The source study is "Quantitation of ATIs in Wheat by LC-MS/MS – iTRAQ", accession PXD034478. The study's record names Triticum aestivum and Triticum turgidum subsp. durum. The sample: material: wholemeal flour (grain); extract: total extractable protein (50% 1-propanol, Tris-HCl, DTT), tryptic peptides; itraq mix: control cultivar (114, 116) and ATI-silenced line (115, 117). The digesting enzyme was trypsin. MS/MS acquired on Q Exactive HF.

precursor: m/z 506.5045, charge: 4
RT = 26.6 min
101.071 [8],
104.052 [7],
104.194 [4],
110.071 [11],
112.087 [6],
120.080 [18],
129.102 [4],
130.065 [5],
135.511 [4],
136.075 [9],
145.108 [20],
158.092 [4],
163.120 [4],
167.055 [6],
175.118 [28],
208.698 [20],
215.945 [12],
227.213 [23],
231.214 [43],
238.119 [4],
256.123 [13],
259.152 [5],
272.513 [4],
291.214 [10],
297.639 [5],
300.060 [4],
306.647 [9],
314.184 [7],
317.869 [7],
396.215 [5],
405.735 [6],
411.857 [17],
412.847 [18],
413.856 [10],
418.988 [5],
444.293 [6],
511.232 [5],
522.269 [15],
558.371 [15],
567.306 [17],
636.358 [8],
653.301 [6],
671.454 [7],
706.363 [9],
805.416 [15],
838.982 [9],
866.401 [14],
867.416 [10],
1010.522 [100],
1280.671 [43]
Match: [iTRAQ4plex]-NHDTMFATRPLSTTMR
Confidence: secure
Molecular formula: C82[13C]3H139N26[15N]O26S2; Error: -0.4 ppm; Matched intensity: 34%; Cleavages seen: 8 of 15; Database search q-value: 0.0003; Measured neutral mass: 2021.989 Da
Fragment matches: 175.118 -> y1 +R, 805.416 -> y7, 567.306 -> y10(2+) +ATR, 1280.671 -> y11 +F, 706.363 -> y12(2+) +M, 259.152 -> b1 +[iTRAQ4plex]-N, 396.215 -> b2 +H, 511.232 -> b3 +D, 256.123 -> b3(2+), 306.647 -> b4(2+) +T, 158.092 -> y1-NH3, 297.639 -> b4-H2O(2+), 104.052 -> imm(M), 110.071 -> imm(H), 112.087 -> imm(R-NH3), 120.080 -> imm(F), 145.108 -> tag ion